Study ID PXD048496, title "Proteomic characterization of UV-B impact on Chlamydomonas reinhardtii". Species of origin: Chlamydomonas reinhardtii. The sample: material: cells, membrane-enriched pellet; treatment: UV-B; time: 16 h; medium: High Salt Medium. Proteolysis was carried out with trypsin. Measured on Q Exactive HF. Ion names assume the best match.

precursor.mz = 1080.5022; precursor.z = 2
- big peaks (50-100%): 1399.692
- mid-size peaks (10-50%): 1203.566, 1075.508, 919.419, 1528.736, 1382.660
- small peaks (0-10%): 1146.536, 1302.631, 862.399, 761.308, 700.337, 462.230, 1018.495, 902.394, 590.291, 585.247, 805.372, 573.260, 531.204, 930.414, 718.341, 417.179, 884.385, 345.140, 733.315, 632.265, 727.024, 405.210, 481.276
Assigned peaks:
| m/z | ion |
|---|---|
| 345.140 | int ESQ |
| 405.210 | y4 |
| 417.179 | b4 |
| 462.230 | y5 |
| 481.276 | int PVGAGV |
| 573.260 | y6-NH3 |
| 590.291 | y6 |
| 632.265 | b6 |
| 700.337 | y16 2+ |
| 718.341 | y7 |
| 733.315 | a7 |
| 761.308 | b7 |
| 805.372 | y8 |
| 862.399 | y9 |
| 902.394 | y10-NH3 |
| 919.419 | y10 |
| 1018.495 | y11 |
| 1075.508 | y12 |
| 1146.536 | y13 |
| 1203.566 | y14 |
| 1302.631 | y15 |
| 1382.660 | y16-NH3 |
| 1399.692 | y16 |
| 1528.736 | y17 |
Peptide matches:
1. MVGESQEPVGAGVGGSQQGGSNK | secure
Calculated monoisotopic mass: 2158.9913 Da; Precursor error: -0.7 ppm; Share of listed intensity explained: 97%; Protein match: Clp R domain-containing protein (CHLRE_43g760497v5, A0A2K3CMT5); Location: 214-236; Precursor neutral mass: 2158.990 Da; Residues whose order the peaks leave open: M1-E4, S5-Q6, G20-K23